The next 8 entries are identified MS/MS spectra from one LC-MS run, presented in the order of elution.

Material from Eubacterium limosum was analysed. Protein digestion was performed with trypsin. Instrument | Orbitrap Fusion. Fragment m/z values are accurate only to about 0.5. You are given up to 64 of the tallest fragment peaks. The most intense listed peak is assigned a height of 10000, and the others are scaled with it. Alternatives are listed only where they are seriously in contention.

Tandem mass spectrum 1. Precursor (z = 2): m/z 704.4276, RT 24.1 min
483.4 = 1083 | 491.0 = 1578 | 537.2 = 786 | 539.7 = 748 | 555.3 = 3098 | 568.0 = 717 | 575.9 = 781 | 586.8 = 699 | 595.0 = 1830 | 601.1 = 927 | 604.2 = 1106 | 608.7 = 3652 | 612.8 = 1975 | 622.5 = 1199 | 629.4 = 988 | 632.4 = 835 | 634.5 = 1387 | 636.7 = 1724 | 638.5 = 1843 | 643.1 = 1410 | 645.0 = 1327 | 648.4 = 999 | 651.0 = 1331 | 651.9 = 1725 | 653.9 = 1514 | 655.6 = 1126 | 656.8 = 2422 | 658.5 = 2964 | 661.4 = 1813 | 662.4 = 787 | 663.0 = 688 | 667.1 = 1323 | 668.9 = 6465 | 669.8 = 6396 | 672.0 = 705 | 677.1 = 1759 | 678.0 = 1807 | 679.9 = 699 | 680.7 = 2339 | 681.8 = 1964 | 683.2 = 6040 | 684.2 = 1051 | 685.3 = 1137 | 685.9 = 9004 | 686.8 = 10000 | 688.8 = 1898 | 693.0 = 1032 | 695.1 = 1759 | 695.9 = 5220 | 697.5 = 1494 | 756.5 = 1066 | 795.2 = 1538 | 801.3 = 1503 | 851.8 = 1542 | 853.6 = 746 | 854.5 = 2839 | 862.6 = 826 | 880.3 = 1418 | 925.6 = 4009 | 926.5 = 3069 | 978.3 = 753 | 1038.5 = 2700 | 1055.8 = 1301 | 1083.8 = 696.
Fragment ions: {"555.3": "y5", "854.5": "y8", "925.6": "y9", "1038.5": "y10", "483.4": "b5", "853.6": "b9", "568.0": "b12++", "695.9": "precursor-H2O++"}
Proposed peptide: LAGKIANNAPIAVR
Estimated probability: 0.99
Modifications: none; Chemical formula: C62H110N20O17; Calculated monoisotopic mass: 1406.8358 Da; Precursor mass error: +3.5 ppm; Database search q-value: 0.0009

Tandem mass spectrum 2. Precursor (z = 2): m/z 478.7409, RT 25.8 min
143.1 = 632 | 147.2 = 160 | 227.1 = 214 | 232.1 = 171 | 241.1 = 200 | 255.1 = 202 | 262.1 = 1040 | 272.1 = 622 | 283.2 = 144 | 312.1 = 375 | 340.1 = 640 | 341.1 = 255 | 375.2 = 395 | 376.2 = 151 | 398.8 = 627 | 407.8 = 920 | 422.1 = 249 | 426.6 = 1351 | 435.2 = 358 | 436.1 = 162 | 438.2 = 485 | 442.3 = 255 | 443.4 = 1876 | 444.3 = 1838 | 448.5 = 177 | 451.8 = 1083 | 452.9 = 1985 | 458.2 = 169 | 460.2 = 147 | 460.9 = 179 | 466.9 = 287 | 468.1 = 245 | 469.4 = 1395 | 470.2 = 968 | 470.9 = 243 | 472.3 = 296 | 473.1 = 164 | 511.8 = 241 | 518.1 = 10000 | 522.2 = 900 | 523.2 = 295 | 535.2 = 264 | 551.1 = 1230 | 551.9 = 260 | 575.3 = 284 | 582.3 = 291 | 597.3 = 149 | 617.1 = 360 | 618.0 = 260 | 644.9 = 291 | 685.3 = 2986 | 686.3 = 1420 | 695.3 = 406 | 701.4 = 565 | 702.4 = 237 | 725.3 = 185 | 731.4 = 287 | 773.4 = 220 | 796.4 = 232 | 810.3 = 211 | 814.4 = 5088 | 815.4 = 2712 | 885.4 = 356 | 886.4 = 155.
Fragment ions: {"262.1": "y2", "375.2": "y3", "522.2": "y4", "685.3": "y5", "814.4": "y6", "407.8": "y6++", "885.4": "y7", "443.4": "y7++", "143.1": "b2", "272.1": "b3", "435.2": "b4", "582.3": "b5", "695.3": "b6", "810.3": "b7", "796.4": "y6-H2O", "523.2": "y4 iso1", "686.3": "y5 iso1", "815.4": "y6 iso1", "886.4": "y7 iso1"}
Proposed peptide: AAEYFIDK
Estimated probability: 0.99
Modifications: none; Chemical formula: C45H65N9O14; Calculated monoisotopic mass: 955.4651 Da; Precursor mass error: +2.2 ppm; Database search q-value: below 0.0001

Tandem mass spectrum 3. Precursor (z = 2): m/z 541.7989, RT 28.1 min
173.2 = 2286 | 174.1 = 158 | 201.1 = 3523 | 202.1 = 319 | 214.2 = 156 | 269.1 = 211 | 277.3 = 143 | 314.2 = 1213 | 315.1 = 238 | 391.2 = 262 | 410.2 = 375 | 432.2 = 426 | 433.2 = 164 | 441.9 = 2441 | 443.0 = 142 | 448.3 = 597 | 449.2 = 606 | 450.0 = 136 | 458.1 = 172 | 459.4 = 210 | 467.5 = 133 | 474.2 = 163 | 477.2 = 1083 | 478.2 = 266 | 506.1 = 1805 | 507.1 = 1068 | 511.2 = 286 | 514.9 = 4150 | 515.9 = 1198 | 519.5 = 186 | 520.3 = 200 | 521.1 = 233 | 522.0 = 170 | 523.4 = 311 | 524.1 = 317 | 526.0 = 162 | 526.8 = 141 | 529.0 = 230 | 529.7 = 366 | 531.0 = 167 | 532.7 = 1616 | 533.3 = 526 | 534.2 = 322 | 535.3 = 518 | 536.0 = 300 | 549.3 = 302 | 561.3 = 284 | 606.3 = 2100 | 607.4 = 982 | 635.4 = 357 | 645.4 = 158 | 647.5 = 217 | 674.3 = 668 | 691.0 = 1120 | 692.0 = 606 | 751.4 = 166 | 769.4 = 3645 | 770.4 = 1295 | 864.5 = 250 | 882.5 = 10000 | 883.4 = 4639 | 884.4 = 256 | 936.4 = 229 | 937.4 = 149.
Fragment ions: {"391.2": "y3", "448.3": "y4", "549.3": "y5", "606.3": "y6", "769.4": "y7", "882.5": "y8", "441.9": "y8++", "201.1": "b2", "314.2": "b3", "477.2": "b4", "635.4": "b6", "936.4": "b9", "864.5": "y8-H2O", "674.3": "b7-H2O", "173.2": "a2", "449.2": "a4", "532.7": "precursor-H2O++", "478.2": "b4 iso1", "607.4": "y6 iso1", "770.4": "y7 iso1", "883.4": "y8 iso1", "937.4": "b9 iso1"}
Proposed peptide: TVLYGTGPFK
Estimated probability: 0.99
Modifications: none; Chemical formula: C52H79N11O14; Calculated monoisotopic mass: 1081.5808 Da; Precursor mass error: +2.3 ppm; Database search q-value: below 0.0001

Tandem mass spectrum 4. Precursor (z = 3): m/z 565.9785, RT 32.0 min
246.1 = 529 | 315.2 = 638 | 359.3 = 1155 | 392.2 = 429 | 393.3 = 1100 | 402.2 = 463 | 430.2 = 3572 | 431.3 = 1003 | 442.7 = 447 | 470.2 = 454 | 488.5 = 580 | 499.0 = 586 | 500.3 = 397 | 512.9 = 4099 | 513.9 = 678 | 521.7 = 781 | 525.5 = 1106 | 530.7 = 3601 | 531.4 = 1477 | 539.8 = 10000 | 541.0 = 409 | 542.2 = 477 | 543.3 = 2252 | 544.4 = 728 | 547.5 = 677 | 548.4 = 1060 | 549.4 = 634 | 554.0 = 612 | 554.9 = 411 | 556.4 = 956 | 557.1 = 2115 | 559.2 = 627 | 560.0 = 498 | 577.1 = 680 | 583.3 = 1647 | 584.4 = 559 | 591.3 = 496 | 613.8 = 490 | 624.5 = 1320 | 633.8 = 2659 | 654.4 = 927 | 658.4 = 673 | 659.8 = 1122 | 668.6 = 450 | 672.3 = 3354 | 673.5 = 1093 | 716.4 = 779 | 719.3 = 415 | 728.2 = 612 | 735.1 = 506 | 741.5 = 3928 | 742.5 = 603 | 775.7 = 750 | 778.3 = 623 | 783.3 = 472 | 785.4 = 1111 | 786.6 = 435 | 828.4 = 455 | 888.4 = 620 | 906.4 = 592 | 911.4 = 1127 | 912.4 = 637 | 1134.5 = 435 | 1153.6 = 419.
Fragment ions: {"315.2": "y3", "430.2": "y4", "543.3": "y5", "672.3": "y6", "785.4": "y7", "393.3": "y7++", "521.7": "y9++", "557.1": "y10++", "613.8": "y11++", "470.2": "b4", "583.3": "b5", "654.4": "b6", "392.2": "b7++", "911.4": "b8", "512.9": "b9++", "1153.6": "b10", "633.8": "b11++", "548.4": "y10-H2O++", "431.3": "y4 iso1", "544.4": "y5 iso1", "584.4": "b5 iso1", "673.5": "y6 iso1", "786.6": "y7 iso1", "912.4": "b8 iso1"}
Proposed peptide: VQEIIAEQLELDPAK
Estimated probability: 0.99
Modifications: none; Chemical formula: C75H126N18O26; Calculated monoisotopic mass: 1694.9091 Da; Precursor mass error: +2.7 ppm; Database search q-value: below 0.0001

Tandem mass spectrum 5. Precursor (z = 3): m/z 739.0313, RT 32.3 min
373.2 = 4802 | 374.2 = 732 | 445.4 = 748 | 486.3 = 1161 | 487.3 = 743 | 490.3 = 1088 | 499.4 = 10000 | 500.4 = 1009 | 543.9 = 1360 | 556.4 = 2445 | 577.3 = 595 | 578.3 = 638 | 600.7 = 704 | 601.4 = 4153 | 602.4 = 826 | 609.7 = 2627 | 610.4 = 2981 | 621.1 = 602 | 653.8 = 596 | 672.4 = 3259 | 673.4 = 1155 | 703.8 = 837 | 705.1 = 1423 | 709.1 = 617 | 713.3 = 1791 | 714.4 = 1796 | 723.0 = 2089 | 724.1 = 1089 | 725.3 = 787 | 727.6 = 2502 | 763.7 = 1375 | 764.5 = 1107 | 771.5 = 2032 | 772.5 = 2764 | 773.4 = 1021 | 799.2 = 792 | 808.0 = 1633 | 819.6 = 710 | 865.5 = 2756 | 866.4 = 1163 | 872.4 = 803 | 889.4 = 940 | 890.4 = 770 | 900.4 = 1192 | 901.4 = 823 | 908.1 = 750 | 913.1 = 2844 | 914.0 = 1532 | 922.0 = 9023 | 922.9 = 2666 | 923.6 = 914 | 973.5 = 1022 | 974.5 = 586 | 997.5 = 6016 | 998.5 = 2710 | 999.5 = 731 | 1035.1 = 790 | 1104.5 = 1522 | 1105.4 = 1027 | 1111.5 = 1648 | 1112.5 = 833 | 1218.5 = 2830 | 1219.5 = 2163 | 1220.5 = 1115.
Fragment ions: {"373.2": "y3", "486.3": "y4", "601.4": "y5", "672.4": "y6", "771.5": "y7", "900.4": "y8", "997.5": "y9", "499.4": "y9++", "1111.5": "y10", "556.4": "y10++", "819.6": "y14++", "578.3": "b6", "872.4": "b8", "973.5": "b9", "1104.5": "b10", "1218.5": "b11", "609.7": "b11++", "723.0": "b13++", "772.5": "b14++", "808.0": "b15++", "865.5": "b16++", "922.0": "b17++", "543.9": "b10-H2O++", "600.7": "b11-H2O++", "913.1": "b17-H2O++", "374.2": "y3 iso1", "602.4": "y5 iso1", "673.4": "y6 iso1", "901.4": "y8 iso1", "974.5": "b9 iso1", "998.5": "y9 iso1", "1105.4": "b10 iso1", "1112.5": "y10 iso1", "1219.5": "b11 iso1"}
Proposed peptide: KGTYGAFFTMNPEVADIPEK
Estimated probability: 0.99
Modifications: none; Chemical formula: C101H151N23O31S; Calculated monoisotopic mass: 2214.0667 Da; Precursor mass error: +2.4 ppm; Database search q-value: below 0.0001

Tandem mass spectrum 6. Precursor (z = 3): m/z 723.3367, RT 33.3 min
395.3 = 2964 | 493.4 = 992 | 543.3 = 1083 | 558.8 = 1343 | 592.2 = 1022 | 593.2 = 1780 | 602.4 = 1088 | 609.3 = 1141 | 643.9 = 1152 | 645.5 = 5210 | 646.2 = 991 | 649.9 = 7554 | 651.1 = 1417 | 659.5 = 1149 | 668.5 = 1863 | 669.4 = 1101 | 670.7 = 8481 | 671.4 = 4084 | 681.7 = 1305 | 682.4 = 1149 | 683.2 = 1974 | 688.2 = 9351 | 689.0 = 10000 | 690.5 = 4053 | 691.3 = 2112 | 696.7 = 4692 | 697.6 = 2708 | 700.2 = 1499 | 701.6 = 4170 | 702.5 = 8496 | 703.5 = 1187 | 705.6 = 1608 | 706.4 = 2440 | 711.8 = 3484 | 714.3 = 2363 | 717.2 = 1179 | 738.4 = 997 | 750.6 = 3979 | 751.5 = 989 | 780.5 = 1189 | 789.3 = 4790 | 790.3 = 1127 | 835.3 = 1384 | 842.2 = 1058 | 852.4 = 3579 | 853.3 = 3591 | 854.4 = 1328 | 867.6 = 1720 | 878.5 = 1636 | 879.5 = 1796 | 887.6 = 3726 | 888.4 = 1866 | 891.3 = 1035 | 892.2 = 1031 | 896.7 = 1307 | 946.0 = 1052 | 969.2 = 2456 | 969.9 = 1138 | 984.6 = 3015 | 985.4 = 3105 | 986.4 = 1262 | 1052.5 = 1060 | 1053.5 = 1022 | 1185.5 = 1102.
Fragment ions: {"395.3": "y3", "609.3": "y5", "738.4": "y6", "852.4": "y7", "1052.5": "y9", "690.5": "y12++", "891.3": "y16++", "789.3": "b8", "985.4": "b10", "493.4": "b10++", "558.8": "b11++", "602.4": "b12++", "780.5": "b15++", "887.6": "b17++", "969.2": "b18++", "835.3": "y7-NH3", "700.2": "b7-H2O", "649.9": "b13-H2O++", "878.5": "b17-H2O++", "592.2": "y10++ or y5-NH3", "790.3": "b8 iso1", "986.4": "b10 iso1"}
Proposed peptide: C[Carbamidomethyl]VGAC[Carbamidomethyl]GLAPVMSINEDVYGR
Estimated probability: 0.90
Modifications: carbamidomethylation on C1 and carbamidomethylation on C5; Chemical formula: C90H146N26O30S3; Calculated monoisotopic mass: 2166.9860 Da; Precursor mass error: +1.0 ppm; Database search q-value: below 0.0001

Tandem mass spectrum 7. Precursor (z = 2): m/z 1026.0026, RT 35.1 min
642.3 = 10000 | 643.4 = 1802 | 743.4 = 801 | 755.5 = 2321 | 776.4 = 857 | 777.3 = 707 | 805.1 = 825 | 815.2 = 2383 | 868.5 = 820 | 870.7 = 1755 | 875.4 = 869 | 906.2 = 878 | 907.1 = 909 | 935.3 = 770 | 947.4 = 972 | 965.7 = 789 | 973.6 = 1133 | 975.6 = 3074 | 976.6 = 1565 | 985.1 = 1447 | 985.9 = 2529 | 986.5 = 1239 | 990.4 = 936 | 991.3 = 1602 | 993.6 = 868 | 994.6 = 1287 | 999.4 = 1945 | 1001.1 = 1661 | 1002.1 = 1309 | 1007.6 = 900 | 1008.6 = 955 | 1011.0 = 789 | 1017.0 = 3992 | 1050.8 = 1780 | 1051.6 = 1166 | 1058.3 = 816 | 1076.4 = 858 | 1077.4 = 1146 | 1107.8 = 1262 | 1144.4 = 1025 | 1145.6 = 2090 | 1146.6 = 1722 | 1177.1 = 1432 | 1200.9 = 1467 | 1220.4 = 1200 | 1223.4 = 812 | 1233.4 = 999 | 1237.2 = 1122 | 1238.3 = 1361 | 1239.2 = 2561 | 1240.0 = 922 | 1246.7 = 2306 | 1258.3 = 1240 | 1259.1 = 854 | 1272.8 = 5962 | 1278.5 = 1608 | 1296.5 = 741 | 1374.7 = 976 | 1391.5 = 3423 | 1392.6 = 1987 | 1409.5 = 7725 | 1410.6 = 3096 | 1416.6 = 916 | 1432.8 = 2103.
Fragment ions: {"642.3": "y6", "755.5": "y7", "975.6": "y9", "1145.6": "y11", "1246.7": "y12", "1432.8": "y13", "906.2": "b8", "1076.4": "b10", "1296.5": "b12", "1409.5": "b13", "1278.5": "b12-H2O", "935.3": "a9", "1017.0": "precursor-H2O++", "643.4": "y6 iso1", "976.6": "y9 iso1", "1146.6": "y11 iso1", "1410.6": "b13 iso1"}
Proposed peptide: STEDGEWTGLGYIPGEIVK
Estimated probability: 0.90
Modifications: none; Chemical formula: C92H139N21O32; Calculated monoisotopic mass: 2049.9895 Da; Precursor mass error: +0.6 ppm; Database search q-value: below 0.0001

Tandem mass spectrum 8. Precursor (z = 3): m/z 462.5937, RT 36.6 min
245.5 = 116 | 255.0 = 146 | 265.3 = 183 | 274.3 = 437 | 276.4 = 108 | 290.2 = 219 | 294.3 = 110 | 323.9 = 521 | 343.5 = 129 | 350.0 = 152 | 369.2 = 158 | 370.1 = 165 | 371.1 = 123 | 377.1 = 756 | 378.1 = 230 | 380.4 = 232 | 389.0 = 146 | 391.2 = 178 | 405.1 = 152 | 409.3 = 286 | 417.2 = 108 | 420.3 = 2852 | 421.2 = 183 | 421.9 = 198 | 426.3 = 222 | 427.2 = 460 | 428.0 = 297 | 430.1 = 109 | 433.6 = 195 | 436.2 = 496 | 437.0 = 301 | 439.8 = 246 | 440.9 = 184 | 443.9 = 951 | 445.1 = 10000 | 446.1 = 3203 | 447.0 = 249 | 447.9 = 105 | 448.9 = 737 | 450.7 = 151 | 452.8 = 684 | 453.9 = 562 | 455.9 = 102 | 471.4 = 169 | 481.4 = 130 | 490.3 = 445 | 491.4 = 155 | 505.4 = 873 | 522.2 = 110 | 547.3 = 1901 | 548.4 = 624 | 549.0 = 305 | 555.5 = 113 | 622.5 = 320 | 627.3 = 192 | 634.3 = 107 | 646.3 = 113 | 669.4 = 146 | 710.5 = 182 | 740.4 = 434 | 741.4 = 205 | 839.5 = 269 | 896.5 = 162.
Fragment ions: {"290.2": "y2", "377.1": "y3", "490.3": "y4", "547.3": "y5", "274.3": "y5++", "323.9": "y6++", "380.4": "y7++", "445.1": "y8++", "622.5": "y11++", "740.4": "b7", "839.5": "b8", "420.3": "b8++", "448.9": "b9++", "505.4": "b10++", "439.8": "b9-H2O++", "378.1": "y3 iso1", "491.4": "y4 iso1", "548.4": "y5 iso1"}
Proposed peptide: AAELLELVGLSDR
Estimated probability: 0.99
Modifications: none; Chemical formula: C60H104N16O21; Calculated monoisotopic mass: 1384.7562 Da; Precursor mass error: +2.2 ppm; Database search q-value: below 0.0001